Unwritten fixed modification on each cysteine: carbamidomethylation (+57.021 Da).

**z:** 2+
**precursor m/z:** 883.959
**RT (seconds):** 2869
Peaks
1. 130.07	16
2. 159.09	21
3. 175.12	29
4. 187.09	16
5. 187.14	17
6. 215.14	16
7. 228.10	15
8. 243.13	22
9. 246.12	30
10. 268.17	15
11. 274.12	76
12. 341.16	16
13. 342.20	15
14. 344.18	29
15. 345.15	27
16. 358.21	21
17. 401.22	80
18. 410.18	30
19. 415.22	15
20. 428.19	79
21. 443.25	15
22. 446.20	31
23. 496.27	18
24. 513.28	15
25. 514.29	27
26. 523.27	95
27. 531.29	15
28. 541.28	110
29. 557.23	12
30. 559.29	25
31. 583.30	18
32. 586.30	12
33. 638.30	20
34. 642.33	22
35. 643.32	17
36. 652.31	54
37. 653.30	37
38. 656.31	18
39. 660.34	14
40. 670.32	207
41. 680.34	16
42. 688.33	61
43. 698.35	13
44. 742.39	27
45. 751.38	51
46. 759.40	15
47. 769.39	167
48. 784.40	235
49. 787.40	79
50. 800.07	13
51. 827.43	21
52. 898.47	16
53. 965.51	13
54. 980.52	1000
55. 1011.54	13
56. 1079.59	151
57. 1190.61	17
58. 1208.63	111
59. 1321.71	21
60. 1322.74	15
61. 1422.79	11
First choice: SWATLEVPVPTGQPER
Estimated probability: 0.99
Other candidates: -
Mods: none; Elemental formula: C79H123N21O25; Calculated mass: 1765.8999 Da; Bond coverage: 10 of 15; Observed mass: 1765.903 Da; Order not shown by the fragments: S1-W2, P8-V9, P10-T11, G12-Q13, P14-E15
Explained peaks:
980.52 → y9
784.40 → y7
670.32 → b6-H2O
769.39 → b7-H2O
1079.59 → y10
1208.63 → y11
541.28 → b5-H2O
401.22 → y3
428.19 → b4-H2O
787.40 → b7
274.12 → b2
688.33 → b6
446.20 → b4
246.12 → a2
175.12 → y1
344.18 → TLE internal
345.15 → b3
559.29 → b5
243.13 → LE internal
1321.71 → y12
159.09 → immonium W
1190.61 → y11-H2O
187.14 → TL-CO internal
215.14 → TL internal
415.22 → ATLE internal
531.29 → y10-H2O^2
342.20 → LEV internal
443.25 → TLEV internal
759.40 → a7
660.34 → a6
965.51 → b9-H2O
586.30 → y5
1422.79 → y13

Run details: Species sampled: Homo sapiens. How were the ions fragmented? By HCD.